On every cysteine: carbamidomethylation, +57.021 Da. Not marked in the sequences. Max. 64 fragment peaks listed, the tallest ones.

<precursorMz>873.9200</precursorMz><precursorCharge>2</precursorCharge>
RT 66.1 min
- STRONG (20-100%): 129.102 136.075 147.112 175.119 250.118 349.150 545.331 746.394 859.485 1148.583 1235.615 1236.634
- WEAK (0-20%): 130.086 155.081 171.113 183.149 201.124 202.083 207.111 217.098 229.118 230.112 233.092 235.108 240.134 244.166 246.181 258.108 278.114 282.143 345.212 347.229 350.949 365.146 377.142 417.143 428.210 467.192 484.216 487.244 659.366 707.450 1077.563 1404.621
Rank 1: FSNYSAW(+31.99)LSNPTTVK - 0.90
Modified residues: dioxidation on W7
Formula: C79H115N19O26
Calculated monoisotopic mass: 1745.8261 Da
Precursor error: -0.4 ppm
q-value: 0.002
Precursor neutral mass: 1745.825 Da
Residues whose order the peaks leave open: F1-S2, P11-T12
Ion assignments: {"129.102": "y1-18", "130.086": "y1-17", "136.075": "imm Y", "147.112": "y1", "201.124": "int LS", "202.083": "int SN", "207.111": "a2", "217.098": "b2-18", "235.108": "b2", "246.181": "y2", "250.118": "int NY-28", "278.114": "int NY", "347.229": "y3", "349.150": "b3", "365.146": "int SNY", "377.142": "int SAW(+31.99)", "545.331": "y5", "659.366": "y6", "746.394": "y7", "859.485": "y8", "1077.563": "y9", "1148.583": "y10", "1235.615": "y11"}

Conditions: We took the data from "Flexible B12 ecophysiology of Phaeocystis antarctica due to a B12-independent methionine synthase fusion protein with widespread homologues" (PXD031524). Organism: Phaeocystis antarctica. Enzymatic digestion was performed using trypsin. Instrument | Q Exactive.